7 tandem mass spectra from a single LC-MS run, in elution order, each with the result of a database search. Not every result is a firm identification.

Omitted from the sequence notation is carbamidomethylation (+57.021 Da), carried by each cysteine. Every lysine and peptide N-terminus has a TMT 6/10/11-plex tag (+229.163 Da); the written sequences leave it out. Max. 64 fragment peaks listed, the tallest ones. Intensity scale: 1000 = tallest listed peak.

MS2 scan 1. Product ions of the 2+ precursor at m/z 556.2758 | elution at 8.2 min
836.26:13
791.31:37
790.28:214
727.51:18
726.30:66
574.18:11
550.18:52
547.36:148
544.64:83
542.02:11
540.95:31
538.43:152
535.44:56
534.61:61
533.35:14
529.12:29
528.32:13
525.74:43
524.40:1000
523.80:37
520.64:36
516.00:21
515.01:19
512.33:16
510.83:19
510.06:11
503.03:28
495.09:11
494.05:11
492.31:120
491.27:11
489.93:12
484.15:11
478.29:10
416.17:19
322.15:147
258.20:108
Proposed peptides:
- QM(ox)VADM(ox)R, probability 60%
Matched peaks:
836.26:13 "n/a"
791.31:37 "b5 13C"
790.28:214 "b5"
727.51:18 "n/a"
726.30:66 "n/a"
574.18:11 "n/a"
550.18:52 "n/a"
547.36:148 "precursor-H2O²⁺"
544.64:83 "n/a"
542.02:11 "n/a"
540.95:31 "n/a"
538.43:152 "n/a"
535.44:56 "n/a"
534.61:61 "n/a"
533.35:14 "n/a"
529.12:29 "n/a"
528.32:13 "n/a"
525.74:43 "n/a"
524.40:1000 "n/a"
523.80:37 "n/a"
520.64:36 "n/a"
516.00:21 "n/a"
515.01:19 "n/a"
512.33:16 "n/a"
510.83:19 "n/a"
510.06:11 "n/a"
503.03:28 "n/a"
495.09:11 "n/a"
494.05:11 "n/a"
492.31:120 "n/a"
491.27:11 "n/a"
489.93:12 "n/a"
484.15:11 "n/a"
478.29:10 "n/a"
416.17:19 "n/a"
322.15:147 "y2"
258.20:108 "n/a"

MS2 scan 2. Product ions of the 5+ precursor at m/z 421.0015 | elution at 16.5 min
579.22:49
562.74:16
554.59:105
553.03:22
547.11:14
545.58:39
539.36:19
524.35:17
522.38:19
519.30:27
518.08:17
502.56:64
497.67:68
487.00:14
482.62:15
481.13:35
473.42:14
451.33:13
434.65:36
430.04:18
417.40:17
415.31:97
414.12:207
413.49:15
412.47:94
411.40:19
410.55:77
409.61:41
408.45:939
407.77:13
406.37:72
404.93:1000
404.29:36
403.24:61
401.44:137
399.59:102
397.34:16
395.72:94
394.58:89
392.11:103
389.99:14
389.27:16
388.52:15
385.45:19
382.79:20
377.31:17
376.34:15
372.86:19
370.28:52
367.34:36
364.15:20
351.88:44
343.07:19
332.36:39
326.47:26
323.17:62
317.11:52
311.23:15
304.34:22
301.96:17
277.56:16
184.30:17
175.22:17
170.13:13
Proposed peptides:
- HTEM(ox)IHNYM(ox)EHLER, probability 90%
Chemical formula: C86[13C]4H138N25[15N]O28S2 | Monoisotopic mass: 2099.9720 Da
Matched peaks:
579.22:49 "n/a"
562.74:16 "n/a"
554.59:105 "n/a"
553.03:22 "n/a"
547.11:14 "n/a"
545.58:39 "n/a"
539.36:19 "n/a"
524.35:17 "n/a"
522.38:19 "n/a"
519.30:27 "n/a"
518.08:17 "n/a"
502.56:64 "n/a"
497.67:68 "n/a"
487.00:14 "n/a"
482.62:15 "n/a"
481.13:35 "n/a"
473.42:14 "n/a"
451.33:13 "n/a"
434.65:36 "n/a"
430.04:18 "n/a"
417.40:17 "n/a"
415.31:97 "n/a"
414.12:207 "n/a"
413.49:15 "n/a"
412.47:94 "n/a"
411.40:19 "n/a"
410.55:77 "n/a"
409.61:41 "n/a"
408.45:939 "n/a"
407.77:13 "n/a"
406.37:72 "n/a"
404.93:1000 "n/a"
404.29:36 "n/a"
403.24:61 "n/a"
401.44:137 "n/a"
399.59:102 "n/a"
397.34:16 "n/a"
395.72:94 "n/a"
394.58:89 "n/a"
392.11:103 "n/a"
389.99:14 "n/a"
389.27:16 "n/a"
388.52:15 "n/a"
385.45:19 "n/a"
382.79:20 "n/a"
377.31:17 "n/a"
376.34:15 "n/a"
372.86:19 "n/a"
370.28:52 "n/a"
367.34:36 "b1"
364.15:20 "n/a"
351.88:44 "n/a"
343.07:19 "n/a"
332.36:39 "n/a"
326.47:26 "n/a"
323.17:62 "n/a"
317.11:52 "n/a"
311.23:15 "n/a"
304.34:22 "n/a"
301.96:17 "n/a"
277.56:16 "n/a"
184.30:17 "n/a"
175.22:17 "n/a"
170.13:13 "n/a"

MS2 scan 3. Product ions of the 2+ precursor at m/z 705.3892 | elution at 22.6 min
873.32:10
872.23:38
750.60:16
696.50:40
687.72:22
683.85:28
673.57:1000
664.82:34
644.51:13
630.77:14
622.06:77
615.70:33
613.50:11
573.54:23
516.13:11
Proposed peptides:
- TLEEQM(ox)GK, probability 60%
Matched peaks:
873.32:10 "n/a"
872.23:38 "n/a"
750.60:16 "n/a"
696.50:40 "precursor-H2O²⁺"
687.72:22 "n/a"
683.85:28 "n/a"
673.57:1000 "n/a"
664.82:34 "n/a"
644.51:13 "n/a"
630.77:14 "n/a"
622.06:77 "n/a"
615.70:33 "n/a"
613.50:11 "n/a"
573.54:23 "b3"
516.13:11 "n/a"

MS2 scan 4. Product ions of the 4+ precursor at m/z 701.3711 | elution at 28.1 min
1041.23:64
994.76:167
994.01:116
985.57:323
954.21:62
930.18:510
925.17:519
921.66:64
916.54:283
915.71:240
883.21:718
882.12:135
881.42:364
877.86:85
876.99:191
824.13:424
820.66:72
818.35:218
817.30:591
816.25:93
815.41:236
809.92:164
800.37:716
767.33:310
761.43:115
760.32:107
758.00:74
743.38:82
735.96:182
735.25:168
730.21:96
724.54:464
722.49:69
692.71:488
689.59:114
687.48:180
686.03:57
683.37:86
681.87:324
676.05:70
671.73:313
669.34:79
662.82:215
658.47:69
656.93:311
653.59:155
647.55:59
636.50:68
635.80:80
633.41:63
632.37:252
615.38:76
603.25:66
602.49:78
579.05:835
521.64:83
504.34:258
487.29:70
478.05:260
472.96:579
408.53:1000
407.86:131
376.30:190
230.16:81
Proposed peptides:
- IKDEPDNAQEYSHGQQQK, probability 99%
Chemical formula: C112[13C]12H195N30[15N]3O40 | Monoisotopic mass: 2801.4553 Da
Matched peaks:
1041.23:64 "n/a"
994.76:167 "y15²⁺"
994.01:116 "n/a"
985.57:323 "n/a"
954.21:62 "n/a"
930.18:510 "y14²⁺"
925.17:519 "b12²⁺"
921.66:64 "n/a"
916.54:283 "n/a"
915.71:240 "n/a"
883.21:718 "n/a"
882.12:135 "n/a"
881.42:364 "y13²⁺ or b11²⁺"
877.86:85 "n/a"
876.99:191 "n/a"
824.13:424 "y12²⁺"
820.66:72 "n/a"
818.35:218 "y5 13C"
817.30:591 "y5"
816.25:93 "b3 13C"
815.41:236 "b3"
809.92:164 "b17³⁺"
800.37:716 "b10²⁺ or y5-NH3"
767.33:310 "y11²⁺ or b16³⁺"
761.43:115 "n/a"
760.32:107 "y4"
758.00:74 "y11-H2O²⁺"
743.38:82 "y4-NH3"
735.96:182 "n/a"
735.25:168 "b9²⁺"
730.21:96 "n/a"
724.54:464 "b15³⁺"
722.49:69 "y10-H2O²⁺"
692.71:488 "n/a"
689.59:114 "n/a"
687.48:180 "n/a"
686.03:57 "n/a"
683.37:86 "b2-NH3"
681.87:324 "b14³⁺"
676.05:70 "n/a"
671.73:313 "b8²⁺"
669.34:79 "n/a"
662.82:215 "n/a"
658.47:69 "y9-H2O²⁺"
656.93:311 "n/a"
653.59:155 "n/a"
647.55:59 "n/a"
636.50:68 "n/a"
635.80:80 "b7²⁺"
633.41:63 "y3 13C"
632.37:252 "y3"
615.38:76 "y3-NH3"
603.25:66 "n/a"
602.49:78 "n/a"
579.05:835 "b6²⁺"
521.64:83 "b5²⁺ or y7²⁺"
504.34:258 "y2"
487.29:70 "y2-NH3"
478.05:260 "y6²⁺"
472.96:579 "b4²⁺"
408.53:1000 "b3²⁺"
407.86:131 "n/a"
376.30:190 "y1"
230.16:81 "n/a"

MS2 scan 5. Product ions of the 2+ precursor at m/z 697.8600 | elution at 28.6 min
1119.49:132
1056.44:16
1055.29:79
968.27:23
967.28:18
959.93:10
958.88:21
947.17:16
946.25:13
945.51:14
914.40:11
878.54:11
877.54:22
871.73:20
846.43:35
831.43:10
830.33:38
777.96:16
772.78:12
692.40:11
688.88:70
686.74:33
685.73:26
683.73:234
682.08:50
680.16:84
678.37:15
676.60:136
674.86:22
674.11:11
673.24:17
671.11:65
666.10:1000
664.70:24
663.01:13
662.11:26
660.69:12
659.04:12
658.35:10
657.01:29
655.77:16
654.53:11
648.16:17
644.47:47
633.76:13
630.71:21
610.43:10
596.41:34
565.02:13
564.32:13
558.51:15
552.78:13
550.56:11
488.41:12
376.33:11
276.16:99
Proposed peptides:
- EAM(ox)VASLGDTR, probability 90%
Chemical formula: C54[13C]4H100N15[15N]O21S | Monoisotopic mass: 1393.7074 Da
Matched peaks:
1119.49:132 "b9"
1056.44:16 "n/a"
1055.29:79 "n/a"
968.27:23 "n/a"
967.28:18 "n/a"
959.93:10 "n/a"
958.88:21 "n/a"
947.17:16 "n/a"
946.25:13 "n/a"
945.51:14 "n/a"
914.40:11 "n/a"
878.54:11 "n/a"
877.54:22 "n/a"
871.73:20 "n/a"
846.43:35 "n/a"
831.43:10 "n/a"
830.33:38 "n/a"
777.96:16 "n/a"
772.78:12 "n/a"
692.40:11 "n/a"
688.88:70 "precursor-H2O²⁺"
686.74:33 "n/a"
685.73:26 "n/a"
683.73:234 "n/a"
682.08:50 "n/a"
680.16:84 "n/a"
678.37:15 "n/a"
676.60:136 "b4"
674.86:22 "n/a"
674.11:11 "n/a"
673.24:17 "n/a"
671.11:65 "n/a"
666.10:1000 "n/a"
664.70:24 "n/a"
663.01:13 "n/a"
662.11:26 "n/a"
660.69:12 "n/a"
659.04:12 "n/a"
658.35:10 "n/a"
657.01:29 "n/a"
655.77:16 "n/a"
654.53:11 "n/a"
648.16:17 "n/a"
644.47:47 "n/a"
633.76:13 "n/a"
630.71:21 "n/a"
610.43:10 "n/a"
596.41:34 "n/a"
565.02:13 "n/a"
564.32:13 "n/a"
558.51:15 "n/a"
552.78:13 "n/a"
550.56:11 "n/a"
488.41:12 "n/a"
376.33:11 "n/a"
276.16:99 "y2"

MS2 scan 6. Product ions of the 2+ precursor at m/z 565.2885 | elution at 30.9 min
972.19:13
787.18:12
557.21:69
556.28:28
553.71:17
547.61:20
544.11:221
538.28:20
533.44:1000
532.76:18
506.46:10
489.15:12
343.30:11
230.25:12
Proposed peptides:
- LGGYGM(ox)MR, probability 30%
- LGGYGMM(ox)R, probability 25%
These differ only in where the modification sits.
Matched peaks, taking the likeliest candidate:
972.19:13 "n/a"
787.18:12 "n/a"
557.21:69 "precursor-NH3²⁺"
556.28:28 "precursor-H2O²⁺"
553.71:17 "n/a"
547.61:20 "n/a"
544.11:221 "n/a"
538.28:20 "n/a"
533.44:1000 "n/a"
532.76:18 "n/a"
506.46:10 "n/a"
489.15:12 "n/a"
343.30:11 "b1"
230.25:12 "n/a"

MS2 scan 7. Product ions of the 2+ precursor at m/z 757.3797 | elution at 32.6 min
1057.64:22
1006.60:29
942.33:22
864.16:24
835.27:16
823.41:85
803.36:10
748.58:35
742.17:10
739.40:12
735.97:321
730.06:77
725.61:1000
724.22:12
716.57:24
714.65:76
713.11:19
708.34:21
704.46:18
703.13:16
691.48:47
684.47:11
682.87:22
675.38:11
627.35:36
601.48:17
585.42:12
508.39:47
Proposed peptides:
- YDLSDM(ox)QAVAR, probability 90%
Chemical formula: C61[13C]4H105N16[15N]O22S | Monoisotopic mass: 1512.7445 Da
Matched peaks:
1057.64:22 "n/a"
1006.60:29 "y9"
942.33:22 "n/a"
864.16:24 "n/a"
835.27:16 "n/a"
823.41:85 "b5"
803.36:10 "n/a"
748.58:35 "precursor-H2O²⁺"
742.17:10 "n/a"
739.40:12 "n/a"
735.97:321 "n/a"
730.06:77 "n/a"
725.61:1000 "n/a"
724.22:12 "n/a"
716.57:24 "n/a"
714.65:76 "n/a"
713.11:19 "n/a"
708.34:21 "b4"
704.46:18 "n/a"
703.13:16 "n/a"
691.48:47 "y6"
684.47:11 "n/a"
682.87:22 "n/a"
675.38:11 "n/a"
627.35:36 "n/a"
601.48:17 "n/a"
585.42:12 "n/a"
508.39:47 "b2"

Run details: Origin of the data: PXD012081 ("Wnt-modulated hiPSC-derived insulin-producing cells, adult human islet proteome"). The sample was obtained from Homo sapiens. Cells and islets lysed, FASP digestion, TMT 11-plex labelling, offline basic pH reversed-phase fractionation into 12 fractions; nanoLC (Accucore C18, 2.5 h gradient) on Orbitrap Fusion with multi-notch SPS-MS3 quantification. The proteins were cleaved with trypsin. Fragmentation: CID; instrument: Orbitrap Fusion. Fragments were measured at unit resolution, so match them within 0.5 m/z.